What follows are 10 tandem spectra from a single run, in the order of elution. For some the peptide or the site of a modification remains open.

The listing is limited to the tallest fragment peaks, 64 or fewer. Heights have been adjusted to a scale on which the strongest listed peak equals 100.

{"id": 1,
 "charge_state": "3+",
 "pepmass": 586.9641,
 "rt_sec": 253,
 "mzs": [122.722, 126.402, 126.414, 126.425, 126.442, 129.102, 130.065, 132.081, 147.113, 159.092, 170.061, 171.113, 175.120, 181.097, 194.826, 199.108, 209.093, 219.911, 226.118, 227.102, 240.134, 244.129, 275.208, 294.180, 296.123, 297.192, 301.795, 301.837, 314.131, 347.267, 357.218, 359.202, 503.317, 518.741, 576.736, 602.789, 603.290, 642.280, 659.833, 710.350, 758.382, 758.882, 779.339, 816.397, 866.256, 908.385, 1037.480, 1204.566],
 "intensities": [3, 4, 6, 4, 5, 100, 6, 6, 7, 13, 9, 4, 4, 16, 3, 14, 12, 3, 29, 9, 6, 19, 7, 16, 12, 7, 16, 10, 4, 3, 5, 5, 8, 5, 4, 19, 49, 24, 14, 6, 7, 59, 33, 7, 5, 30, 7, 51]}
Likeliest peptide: KDPTLPAKEHGN[Ammonia-loss]EPSR
Match confidence: leaning
Identified fragments: 1204.566 is y11 | 779.339 is y7 | 908.385 is y8 | 226.118 is b2-H2O | 642.280 is y6 | 602.789 is y11 2+ | 244.129 is b2 | 227.102 is b2-NH3 | 297.192 is int PAK | 758.382 is y14 2+ | 518.741 is y9 2+ | 359.202 is y3 | 175.120 is y1

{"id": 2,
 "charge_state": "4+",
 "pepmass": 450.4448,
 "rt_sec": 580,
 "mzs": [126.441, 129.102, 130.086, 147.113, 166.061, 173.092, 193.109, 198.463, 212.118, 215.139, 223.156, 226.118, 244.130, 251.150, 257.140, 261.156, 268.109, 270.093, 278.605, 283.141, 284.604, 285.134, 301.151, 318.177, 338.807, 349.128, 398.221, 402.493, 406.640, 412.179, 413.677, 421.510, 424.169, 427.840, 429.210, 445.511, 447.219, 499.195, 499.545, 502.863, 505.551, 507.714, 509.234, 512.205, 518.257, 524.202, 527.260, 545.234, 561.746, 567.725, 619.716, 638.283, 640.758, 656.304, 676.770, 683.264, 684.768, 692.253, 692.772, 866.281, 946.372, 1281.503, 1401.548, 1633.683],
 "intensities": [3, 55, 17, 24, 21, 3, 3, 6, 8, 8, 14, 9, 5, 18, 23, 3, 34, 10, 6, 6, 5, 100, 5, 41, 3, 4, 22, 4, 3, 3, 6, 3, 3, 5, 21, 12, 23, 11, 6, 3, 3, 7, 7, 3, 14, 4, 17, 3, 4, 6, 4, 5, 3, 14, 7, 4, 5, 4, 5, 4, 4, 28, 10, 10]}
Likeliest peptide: FHIEEEGKGTDAEGNK plus a calcium ion in place of two protons (+37.947 Da), site not determined
Match confidence: fairly confident
Identified fragments: 285.134 is b2 | 129.102 is y1-H2O | 318.177 is y3 | 1281.503 is b11 | 147.113 is y1 | 257.140 is a2 | 447.219 is y4 | 398.221 is b3 | 429.210 is y4-H2O | 251.150 is int HI | 527.260 is b4 | 130.086 is y1-NH3 | 223.156 is int HI-CO | 656.304 is b5 | 518.257 is y5 | 499.195 is y10-NH3 2+ | 1401.548 is y13 | 1633.683 is y15-H2O | 509.234 is int HIEE | 676.770 is b12 2+ | 507.714 is y10 2+ | 413.677 is y15 4+ | 301.151 is y3-NH3 | 427.840 is b11 3+ | 244.130 is y2-NH3 | 505.551 is y14 3+ | 338.807 is y10 3+ | 406.640 is y8-NH3 2+ | 261.156 is y2

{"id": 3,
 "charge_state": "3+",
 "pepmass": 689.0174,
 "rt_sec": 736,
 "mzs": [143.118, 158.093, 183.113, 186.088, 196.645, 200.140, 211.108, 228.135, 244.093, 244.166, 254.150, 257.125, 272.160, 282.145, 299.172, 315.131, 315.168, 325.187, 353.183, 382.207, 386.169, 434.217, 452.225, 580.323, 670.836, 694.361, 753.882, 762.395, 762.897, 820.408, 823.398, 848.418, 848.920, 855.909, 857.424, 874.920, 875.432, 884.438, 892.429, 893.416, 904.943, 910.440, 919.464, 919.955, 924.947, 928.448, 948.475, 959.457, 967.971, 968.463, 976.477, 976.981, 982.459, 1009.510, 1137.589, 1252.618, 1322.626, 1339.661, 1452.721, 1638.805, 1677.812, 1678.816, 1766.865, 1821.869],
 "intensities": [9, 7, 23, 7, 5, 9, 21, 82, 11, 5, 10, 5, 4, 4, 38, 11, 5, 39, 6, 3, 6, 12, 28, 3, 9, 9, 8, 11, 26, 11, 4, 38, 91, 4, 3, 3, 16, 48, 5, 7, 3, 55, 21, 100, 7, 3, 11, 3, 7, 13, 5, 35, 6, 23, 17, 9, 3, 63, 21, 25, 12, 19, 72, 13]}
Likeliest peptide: LNAAGDAISDKVSENKHD[Dehydrated]AK
Match confidence: leaning
Identified fragments: 228.135 is b2 | 1766.865 is y17 | 1339.661 is y12 | 910.440 is y8 | 299.172 is b3 | 848.418 is y16 2+ | 452.225 is y4 | 1638.805 is y15 | 1009.510 is y9 | 1452.721 is y13 | 919.464 is y18 2+ | 211.108 is b2-NH3 | 1678.816 is y16-NH3 | 1137.589 is y10 | 875.432 is y17-NH3 2+ | 434.217 is y4-H2O | 1677.812 is y16-H2O | 244.093 is int EN | 762.395 is y14 2+ | 315.131 is int AAGD | 254.150 is int AIS-H2O | 1252.618 is y11 | 694.361 is y6 | 200.140 is a2 | 753.882 is y14-NH3 2+ | 893.416 is y8-NH3 | 967.971 is y19-NH3 2+ | 158.093 is int NA-CO | 186.088 is int NA | 353.183 is b4-NH3 | 257.125 is int NAA | 892.429 is y8-H2O | 976.477 is y19 2+ | 315.168 is y3 | 823.398 is y7 | 282.145 is b3-NH3 | 272.160 is int AIS | 874.920 is y17-H2O 2+ | 1322.626 is y12-NH3 | 580.323 is y5 | 928.448 is b10

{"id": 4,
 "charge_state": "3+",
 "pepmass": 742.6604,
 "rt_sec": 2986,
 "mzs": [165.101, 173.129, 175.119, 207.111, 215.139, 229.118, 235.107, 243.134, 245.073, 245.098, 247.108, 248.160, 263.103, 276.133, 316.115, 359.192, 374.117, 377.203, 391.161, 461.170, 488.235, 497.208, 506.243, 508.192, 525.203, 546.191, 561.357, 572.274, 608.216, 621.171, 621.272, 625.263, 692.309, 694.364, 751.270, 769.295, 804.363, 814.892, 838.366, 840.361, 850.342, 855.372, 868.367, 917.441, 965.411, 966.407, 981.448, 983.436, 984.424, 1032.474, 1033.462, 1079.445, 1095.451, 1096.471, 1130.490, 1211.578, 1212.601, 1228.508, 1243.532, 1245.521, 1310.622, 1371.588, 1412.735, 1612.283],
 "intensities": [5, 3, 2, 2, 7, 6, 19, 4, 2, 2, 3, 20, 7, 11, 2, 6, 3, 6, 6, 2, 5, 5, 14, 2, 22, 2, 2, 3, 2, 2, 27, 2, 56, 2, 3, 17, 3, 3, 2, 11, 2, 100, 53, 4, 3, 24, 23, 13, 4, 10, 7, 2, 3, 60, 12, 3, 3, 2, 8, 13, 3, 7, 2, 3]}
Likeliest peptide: N[Deamidated]GNTHPM[Oxidation]VIDFQYADEETK
Match confidence: fairly confident
Could also be: NGN[Deamidated]THPM[Oxidation]VIDFQYADEETK - doubtful
Modified residues: deamidation on N1 and oxidation on M7 | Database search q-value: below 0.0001 | Order not fixed by the main ion series: N1-H5, P6-M7, T18-K19
Identified fragments (first sequence): 855.372 is y7 | 1096.471 is b10 | 692.309 is y6 | 868.367 is b8 | 621.272 is y5 | 966.407 is y8-NH3 | 981.448 is b9 | 525.203 is b5 | 248.160 is y2 | 235.107 is int YA | 769.295 is b7 | 506.243 is y4 | 1245.521 is y10 | 983.436 is y8 | 1130.490 is y9 | 276.133 is int FQ | 840.361 is a8 | 1032.474 is b10-CH4SO | 1243.532 is b11 | 263.103 is b5 2+ | 1371.588 is b12 | 359.192 is y3-H2O | 377.203 is y3 | 391.161 is int DFQ | 229.118 is int ID | 488.235 is y4-H2O | 497.208 is a5 | 917.441 is b9-CH4SO | 572.274 is int PM[Oxidation]VID | 751.270 is b7-H2O | 804.363 is b8-CH4SO | 374.117 is int DEE | 965.411 is y8-H2O | 850.342 is b8-H2O | 1079.445 is b10-NH3 | 207.111 is int YA-CO | 1228.508 is y10-NH3 | 316.115 is int ADE

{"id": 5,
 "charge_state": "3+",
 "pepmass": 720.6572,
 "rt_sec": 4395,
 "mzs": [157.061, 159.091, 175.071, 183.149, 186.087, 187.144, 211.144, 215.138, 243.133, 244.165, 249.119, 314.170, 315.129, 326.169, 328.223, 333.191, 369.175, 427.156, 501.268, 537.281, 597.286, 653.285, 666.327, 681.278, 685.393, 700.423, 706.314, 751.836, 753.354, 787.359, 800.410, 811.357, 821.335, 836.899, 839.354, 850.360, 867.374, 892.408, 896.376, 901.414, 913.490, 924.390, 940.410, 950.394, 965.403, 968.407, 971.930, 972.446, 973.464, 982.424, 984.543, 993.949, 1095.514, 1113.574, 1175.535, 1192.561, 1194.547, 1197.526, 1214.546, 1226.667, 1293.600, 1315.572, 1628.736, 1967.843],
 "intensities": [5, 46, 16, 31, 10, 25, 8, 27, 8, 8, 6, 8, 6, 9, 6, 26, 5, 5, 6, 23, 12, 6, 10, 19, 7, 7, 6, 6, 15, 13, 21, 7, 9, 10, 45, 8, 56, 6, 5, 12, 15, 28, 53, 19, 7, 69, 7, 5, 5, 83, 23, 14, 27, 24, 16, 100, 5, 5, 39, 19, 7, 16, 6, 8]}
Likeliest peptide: SSGQEVAWTPIDNSEGFWK, carrying a sodium ion in place of a proton (+21.982 Da) at an undetermined site
Match confidence: fairly confident
Identified fragments: 1192.561 is y10 | 982.424 is y8 | 968.407 is b9 | 940.410 is a9 | 159.091 is imm W | 183.149 is int PI-CO | 1095.514 is y9 | 333.191 is y2 | 537.281 is y4 | 950.394 is b9-H2O | 681.278 is b7 | 175.071 is b2 | 1175.535 is y10-NH3 | 753.354 is y6 | 666.327 is y5 | 186.087 is int GQ | 326.169 is int PID | 211.144 is int PI | 965.403 is y8-NH3 | 1293.600 is y11 | 653.285 is a7 | 157.061 is b2-H2O

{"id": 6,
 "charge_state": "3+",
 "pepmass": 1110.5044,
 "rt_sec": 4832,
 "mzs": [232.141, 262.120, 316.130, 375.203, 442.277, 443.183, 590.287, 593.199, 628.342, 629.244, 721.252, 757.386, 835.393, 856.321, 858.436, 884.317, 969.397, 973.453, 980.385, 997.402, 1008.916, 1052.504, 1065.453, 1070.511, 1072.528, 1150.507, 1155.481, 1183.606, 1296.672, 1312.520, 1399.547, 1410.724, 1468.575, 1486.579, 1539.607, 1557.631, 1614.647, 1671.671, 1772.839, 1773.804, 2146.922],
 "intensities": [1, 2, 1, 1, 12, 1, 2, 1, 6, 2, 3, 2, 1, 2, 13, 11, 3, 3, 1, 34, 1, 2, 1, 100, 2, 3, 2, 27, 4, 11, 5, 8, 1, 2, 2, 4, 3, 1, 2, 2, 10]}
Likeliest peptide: HND[Dehydrated]DEQYIWESSAGGTFNIIPDTEGEPLGR
Match confidence: tentative
Could also be: HNDD[Dehydrated]EQYIWESSAGGTFNIIPDTEGEPLGR - tentative
Identified fragments (first sequence): 1070.511 is y10 | 997.402 is b8 | 1183.606 is y11 | 858.436 is y8 | 442.277 is y4 | 1312.520 is b10 | 884.317 is b7 | 2146.922 is b19 | 1410.724 is y13 | 628.342 is y6 | 1399.547 is b11 | 1296.672 is y12 | 1557.631 is b13 | 973.453 is y9 | 1614.647 is b14 | 721.252 is b6 | 1539.607 is b13-H2O | 1486.579 is b12 | 262.120 is int FN | 757.386 is y7 | 856.321 is a7 | 1052.504 is y10-H2O | 629.244 is int PDTEGE | 1065.453 is b19-NH3 2+ | 1671.671 is b15 | 980.385 is b8-NH3 | 593.199 is b5 | 1008.916 is b18-NH3 2+ | 1468.575 is b12-H2O | 316.130 is int WE | 375.203 is int FNI | 232.141 is y2

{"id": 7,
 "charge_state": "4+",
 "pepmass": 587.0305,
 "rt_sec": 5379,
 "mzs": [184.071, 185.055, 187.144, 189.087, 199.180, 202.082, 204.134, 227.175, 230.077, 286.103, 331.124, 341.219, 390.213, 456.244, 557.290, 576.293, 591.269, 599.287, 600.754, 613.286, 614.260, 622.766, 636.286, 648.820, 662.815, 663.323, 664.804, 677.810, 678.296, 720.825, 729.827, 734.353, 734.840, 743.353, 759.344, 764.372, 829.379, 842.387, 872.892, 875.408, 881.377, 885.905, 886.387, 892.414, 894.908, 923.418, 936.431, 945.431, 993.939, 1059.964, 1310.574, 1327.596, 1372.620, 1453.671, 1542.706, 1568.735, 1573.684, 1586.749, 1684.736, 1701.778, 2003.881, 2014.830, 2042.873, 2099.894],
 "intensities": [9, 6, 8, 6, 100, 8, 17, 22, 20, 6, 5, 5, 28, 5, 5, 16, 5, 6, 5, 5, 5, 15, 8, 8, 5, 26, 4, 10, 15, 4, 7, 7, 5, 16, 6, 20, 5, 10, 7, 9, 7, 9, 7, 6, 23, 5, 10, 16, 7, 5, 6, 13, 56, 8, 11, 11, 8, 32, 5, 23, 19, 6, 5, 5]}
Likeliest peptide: LINDTSDTLTLVEQTSWWGK, carrying a calcium ion in place of two protons (+37.947 Da) at an undetermined site
Match confidence: fairly confident
Identified fragments: 199.180 is a2 | 1372.620 is y11 | 1586.749 is y13 | 390.213 is y3 | 663.323 is y5 | 894.908 is y15 2+ | 1701.778 is y14 | 227.175 is b2 | 230.077 is int ND | 764.372 is y6 | 204.134 is y2 | 945.431 is y16 2+ | 576.293 is y4 | 743.353 is y12 2+ | 678.296 is y11-NH3 2+ | 1568.735 is y13-H2O | 936.431 is y16-H2O 2+ | 842.387 is b8-H2O | 677.810 is y11-H2O 2+ | 875.408 is y7-NH3 | 885.905 is y15-H2O 2+ | 202.082 is int ND-CO | 1453.671 is b13 | 636.286 is y10 2+ | 993.939 is y17-H2O 2+ | 734.353 is y12-H2O 2+ | 886.387 is y15-NH3 2+ | 759.344 is b7 | 189.087 is int TS | 331.124 is int NDT | 1059.964 is y18 2+ | 1684.736 is y14-NH3 | 341.219 is b3 | 734.840 is y12-NH3 2+ | 456.244 is b4 | 557.290 is b5

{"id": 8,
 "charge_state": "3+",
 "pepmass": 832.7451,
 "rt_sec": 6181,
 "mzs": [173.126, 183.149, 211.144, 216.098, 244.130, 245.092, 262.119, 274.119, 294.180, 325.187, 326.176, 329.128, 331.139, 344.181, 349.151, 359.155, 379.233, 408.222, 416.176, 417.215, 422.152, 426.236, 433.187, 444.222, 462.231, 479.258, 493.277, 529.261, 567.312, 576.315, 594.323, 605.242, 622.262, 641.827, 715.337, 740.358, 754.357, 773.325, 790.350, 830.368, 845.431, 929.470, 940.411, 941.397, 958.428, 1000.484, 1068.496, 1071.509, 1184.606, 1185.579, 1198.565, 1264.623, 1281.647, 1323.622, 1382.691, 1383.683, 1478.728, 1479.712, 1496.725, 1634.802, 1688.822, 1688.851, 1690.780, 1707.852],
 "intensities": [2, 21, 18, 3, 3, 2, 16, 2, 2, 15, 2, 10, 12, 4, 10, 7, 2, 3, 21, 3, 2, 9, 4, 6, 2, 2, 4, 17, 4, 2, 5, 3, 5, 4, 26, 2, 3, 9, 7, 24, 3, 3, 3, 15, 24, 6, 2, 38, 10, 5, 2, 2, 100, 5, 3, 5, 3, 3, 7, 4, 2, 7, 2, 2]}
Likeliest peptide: FNSLC[Carbamidomethyl]PAPLNTPLLQDWLGDD[Dehydrated]K
Match confidence: tentative
Could also be: FNSLC[Carbamidomethyl]PAPLNTPLLQDWLGD[Dehydrated]DK - doubtful
Identified fragments (first sequence): 1281.647 is y11 | 1071.509 is y9 | 715.337 is y6 | 958.428 is y8 | 830.368 is y7 | 183.149 is int PL-CO | 416.176 is y4 | 211.144 is int PL | 529.261 is y5 | 262.119 is b2 | 941.397 is y8-NH3 | 325.187 is int PLN | 331.139 is b3-H2O | 1184.606 is y10 | 349.151 is b3 | 329.128 is int C[Carbamidomethyl]PA | 426.236 is int PLNT | 773.325 is b7-NH3 | 790.350 is b7 | 1496.725 is y13 | 1688.851 is y15-H2O | 359.155 is y3 | 444.222 is b4-H2O | 1000.484 is b9 | 622.262 is b5 | 594.323 is int PAPLNT | 493.277 is int PAPLN | 567.312 is int PLLQD | 605.242 is b5-NH3 | 244.130 is y2 | 845.431 is y15-NH3 2+ | 929.470 is y17-NH3 2+ | 1478.728 is y13-H2O | 1479.712 is y13-NH3 | 940.411 is y8-H2O | 1382.691 is y12 | 216.098 is int NT | 1264.623 is y11-NH3 | 1198.565 is b11-NH3 | 274.119 is int LC[Carbamidomethyl] | 379.233 is int PAPL | 462.231 is b4 | 245.092 is b2-NH3 | 740.358 is y13-NH3 2+

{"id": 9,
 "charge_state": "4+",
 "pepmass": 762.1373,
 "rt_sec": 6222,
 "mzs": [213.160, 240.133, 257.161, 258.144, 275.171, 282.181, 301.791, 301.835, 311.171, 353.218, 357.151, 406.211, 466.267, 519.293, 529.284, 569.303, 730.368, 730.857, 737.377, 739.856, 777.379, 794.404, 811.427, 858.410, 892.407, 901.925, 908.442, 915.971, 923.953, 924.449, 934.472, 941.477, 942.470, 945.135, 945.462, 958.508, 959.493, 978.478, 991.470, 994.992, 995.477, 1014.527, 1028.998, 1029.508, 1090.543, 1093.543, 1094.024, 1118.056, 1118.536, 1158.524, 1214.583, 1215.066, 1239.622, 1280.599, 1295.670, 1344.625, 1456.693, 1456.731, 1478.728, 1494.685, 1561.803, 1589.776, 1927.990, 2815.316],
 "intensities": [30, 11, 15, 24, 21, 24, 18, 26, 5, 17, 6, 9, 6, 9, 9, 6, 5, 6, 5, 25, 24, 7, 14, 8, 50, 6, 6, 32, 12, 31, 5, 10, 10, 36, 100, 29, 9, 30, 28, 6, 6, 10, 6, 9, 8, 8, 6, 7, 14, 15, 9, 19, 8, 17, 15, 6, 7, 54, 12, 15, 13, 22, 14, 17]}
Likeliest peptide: no peptide assigned

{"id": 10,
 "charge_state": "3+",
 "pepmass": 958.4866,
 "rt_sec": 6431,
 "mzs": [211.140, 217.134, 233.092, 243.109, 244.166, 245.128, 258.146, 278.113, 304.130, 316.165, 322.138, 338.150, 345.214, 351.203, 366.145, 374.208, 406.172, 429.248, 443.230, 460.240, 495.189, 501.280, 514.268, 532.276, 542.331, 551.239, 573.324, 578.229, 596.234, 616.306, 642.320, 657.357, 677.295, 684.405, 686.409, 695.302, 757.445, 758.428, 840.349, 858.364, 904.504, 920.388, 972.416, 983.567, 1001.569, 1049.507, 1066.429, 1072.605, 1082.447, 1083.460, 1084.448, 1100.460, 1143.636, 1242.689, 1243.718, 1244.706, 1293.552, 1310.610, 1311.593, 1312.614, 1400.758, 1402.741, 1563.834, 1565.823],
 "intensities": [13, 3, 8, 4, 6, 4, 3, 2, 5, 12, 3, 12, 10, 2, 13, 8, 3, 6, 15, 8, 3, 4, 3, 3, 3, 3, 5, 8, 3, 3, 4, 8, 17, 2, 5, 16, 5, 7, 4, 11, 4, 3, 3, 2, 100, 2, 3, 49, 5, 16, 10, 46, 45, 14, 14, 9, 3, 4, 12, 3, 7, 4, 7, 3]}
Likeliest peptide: W[Oxidation]YETVYNQPIYSAVAAPFALLDTPK
Match confidence: leaning
Identified fragments: 1001.569 is y9 | 1072.605 is y10 | 1100.460 is b8 | 1143.636 is y11 | 677.295 is b5-H2O | 695.302 is b5 | 1083.460 is b8-NH3 | 1242.689 is y12 | 366.145 is b2 | 316.165 is int APF | 338.150 is a2 | 858.364 is b6 | 345.214 is y3 | 374.208 is int PIY | 460.240 is y4 | 578.229 is b4-H2O | 657.357 is int PFALLD | 1400.758 is y14 | 1563.834 is y15 | 429.248 is int PFAL | 244.166 is y2 | 304.130 is int YSA-H2O | 686.409 is y6 | 1082.447 is b8-H2O | 573.324 is y5 | 757.445 is y7 | 501.280 is y9 2+ | 840.349 is b6-H2O | 245.128 is int PF | 904.504 is y8 | 1310.610 is b10 | 243.109 is int NQ | 972.416 is b7 | 495.189 is b3 | 406.172 is int YNQ | 596.234 is b4 | 258.146 is int SAV | 542.331 is int PFALL | 532.276 is int PIYSA | 322.138 is int YSA | 217.134 is int PF-CO | 278.113 is int YN | 983.567 is y9-H2O

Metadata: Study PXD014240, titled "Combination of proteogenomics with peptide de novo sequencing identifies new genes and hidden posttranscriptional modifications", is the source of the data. The sample analysed here came from Sordaria macrospora. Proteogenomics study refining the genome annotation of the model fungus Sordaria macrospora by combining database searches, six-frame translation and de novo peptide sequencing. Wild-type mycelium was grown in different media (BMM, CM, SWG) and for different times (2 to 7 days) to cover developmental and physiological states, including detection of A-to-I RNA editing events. Proteolytic enzyme: trypsin.